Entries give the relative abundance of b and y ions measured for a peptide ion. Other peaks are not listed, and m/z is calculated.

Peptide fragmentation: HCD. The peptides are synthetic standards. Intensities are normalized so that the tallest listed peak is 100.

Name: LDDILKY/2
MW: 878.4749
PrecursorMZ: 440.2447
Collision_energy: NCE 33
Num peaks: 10
182.081 64 y1
229.118 54 b2
310.176 86 y2
344.145 100 b3
423.260 27 y3
457.229 21 b4
536.344 8 y4
570.313 1 b5
651.371 22 y5
766.398 33 y6

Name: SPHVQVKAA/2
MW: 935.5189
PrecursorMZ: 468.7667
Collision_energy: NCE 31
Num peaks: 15
161.092 42 y2
185.092 14 b2
289.187 23 y3
322.151 26 b3
376.724 100 y7^2+
388.255 6 y4
421.219 10 b4
424.243 13 b8^2+
425.251 17 y8^2+
516.314 14 y5
549.278 30 b5
615.382 17 y6
648.346 36 b6
752.441 17 y7
776.441 7 b7

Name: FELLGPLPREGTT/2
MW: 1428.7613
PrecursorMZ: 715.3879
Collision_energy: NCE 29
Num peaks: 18
120.066 1 y1
277.118 100 b2
390.202 69 b3
435.738 7 y8^2+
464.248 8 y9^2+
503.286 5 b4
520.790 3 y10^2+
560.308 4 b5
563.278 1 y5
577.332 3 y11^2+
657.361 1 b6
660.331 23 y6
770.445 1 b7
773.415 2 y7
870.468 43 y8
927.489 77 y9
1040.573 21 y10
1153.658 7 y11

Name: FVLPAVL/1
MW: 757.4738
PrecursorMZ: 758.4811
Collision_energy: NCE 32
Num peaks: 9
231.170 34 y2
247.144 49 b2
302.207 6 y3
360.228 10 b3
399.260 100 y4
457.281 3 b4
512.344 14 y5
528.318 10 b5
627.386 7 b6

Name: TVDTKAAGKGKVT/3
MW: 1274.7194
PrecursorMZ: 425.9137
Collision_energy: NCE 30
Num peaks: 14
120.066 37 y1
201.123 32 b2
219.134 9 y2
404.250 5 y4
430.272 21 y9^2+
480.795 35 y10^2+
529.304 14 b11^2+
538.309 100 y11^2+
578.838 5 b12^2+
587.843 17 y12^2+
589.367 13 y6
660.404 25 y7
731.441 34 y8
859.536 4 y9

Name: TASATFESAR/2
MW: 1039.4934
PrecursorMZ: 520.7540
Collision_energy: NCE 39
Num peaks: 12
173.092 56 b2
175.119 25 y1
246.156 5 y2
260.124 18 b3
305.153 2 y5^2+
333.188 30 y3
462.231 32 y4
609.299 43 y5
710.347 57 y6
781.384 31 y7
868.416 100 y8
939.453 7 y9

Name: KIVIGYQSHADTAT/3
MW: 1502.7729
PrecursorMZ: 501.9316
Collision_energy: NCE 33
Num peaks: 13
120.066 100 y1
191.103 3 y2
242.186 11 b2
341.255 13 b3
454.339 7 b4
511.360 5 b5
513.790 5 b9^2+
549.309 4 b10^2+
606.822 19 b11^2+
657.346 7 b12^2+
674.424 3 b6
692.865 2 b13^2+
889.514 2 b8

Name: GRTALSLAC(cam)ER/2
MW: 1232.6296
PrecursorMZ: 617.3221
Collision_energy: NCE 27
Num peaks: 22
175.119 100 y1
214.130 50 b2
304.162 13 y2
315.178 10 b3
385.730 6 b8^2+
386.215 8 b4
464.192 11 y3
499.299 16 b5
510.761 3 y9^2+
530.266 5 b10^2+
535.229 25 y4
586.331 13 b6
588.811 14 y10^2+
648.313 25 y5
699.415 20 b7
735.345 67 y6
770.452 38 b8
848.429 29 y7
919.467 32 y8
930.483 19 b9
1020.514 70 y9
1059.525 69 b10

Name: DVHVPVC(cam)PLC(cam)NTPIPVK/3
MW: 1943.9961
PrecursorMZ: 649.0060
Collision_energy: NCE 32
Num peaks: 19
147.113 28 y1
246.181 3 y2
324.179 3 b6^2+
343.234 100 y3
352.162 64 b3
404.195 18 b7^2+
451.230 91 b4
452.721 10 b8^2+
548.283 9 b5
553.371 24 y5
569.818 24 y10^2+
647.351 37 b6
654.419 9 y6
768.461 25 y7
807.382 61 b7
928.492 62 y8
1017.519 9 b9
1041.576 5 y9
1138.629 34 y10

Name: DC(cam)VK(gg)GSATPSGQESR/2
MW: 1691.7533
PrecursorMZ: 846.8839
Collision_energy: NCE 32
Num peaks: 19
175.119 3 y1
262.151 7 y2
276.065 29 b2
375.133 9 b3
391.194 3 y3
576.274 4 y5
617.271 7 b4
659.821 9 y12^2+
663.306 4 y6
674.293 2 b5
709.355 4 y13^2+
760.358 65 y7
832.362 2 b7
861.406 21 y8
932.443 19 y9
1019.475 20 y10
1076.497 100 y11
1318.635 24 y12
1417.703 2 y13

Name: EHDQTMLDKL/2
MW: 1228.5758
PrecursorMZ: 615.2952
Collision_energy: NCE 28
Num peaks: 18
132.102 12 y1
260.197 59 y2
267.109 82 b2
375.224 46 y3
382.136 26 b3
488.308 27 y4
510.194 17 b4
549.748 37 b9^2+
550.774 58 y9^2+
611.242 24 b5
619.348 22 y5
720.396 23 y6
742.282 42 b6
848.455 21 y7
855.367 39 b7
963.482 100 y8
970.393 70 b8
1098.488 5 b9

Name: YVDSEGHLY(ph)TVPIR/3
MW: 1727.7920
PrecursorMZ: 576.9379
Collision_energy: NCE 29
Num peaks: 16
175.119 4 y1
263.139 9 b2
378.166 2 b3
385.256 14 y3
484.324 2 y4
539.776 10 y8^2+
568.287 12 y9^2+
585.372 5 y5
632.808 3 y10^2+
676.324 21 y11^2+
733.837 100 y12^2+
783.372 22 y13^2+
828.402 10 y6
941.486 10 y7
1078.545 1 y8
1135.566 1 y9